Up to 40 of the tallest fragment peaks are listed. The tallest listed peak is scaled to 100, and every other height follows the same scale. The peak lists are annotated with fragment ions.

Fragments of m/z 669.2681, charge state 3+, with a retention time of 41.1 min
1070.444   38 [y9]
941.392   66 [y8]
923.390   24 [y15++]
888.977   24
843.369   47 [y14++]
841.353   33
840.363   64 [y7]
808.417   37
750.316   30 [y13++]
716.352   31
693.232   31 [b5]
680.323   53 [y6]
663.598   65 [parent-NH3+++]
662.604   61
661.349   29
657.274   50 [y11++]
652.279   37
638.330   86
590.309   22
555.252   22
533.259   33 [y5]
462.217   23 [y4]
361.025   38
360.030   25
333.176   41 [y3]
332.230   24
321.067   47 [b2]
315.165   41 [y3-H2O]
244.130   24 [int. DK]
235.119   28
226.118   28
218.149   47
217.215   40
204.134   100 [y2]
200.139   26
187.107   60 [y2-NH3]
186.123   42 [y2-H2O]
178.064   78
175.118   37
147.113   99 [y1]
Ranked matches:
- C[Carbamidomethyl]C[Carbamidomethyl]K[Carboxymethyl]ADDKETC[Carbamidomethyl]FAEEGK (75%)
Precursor neutral mass: 2004.782 Da

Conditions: Sample organism: Homo sapiens. The sample: material: wound fluid; clinical group: fingertip amputation wound; treatment: silicone finger cap. Proteolysis: trypsin. Instrument for these spectra: Q Exactive HF.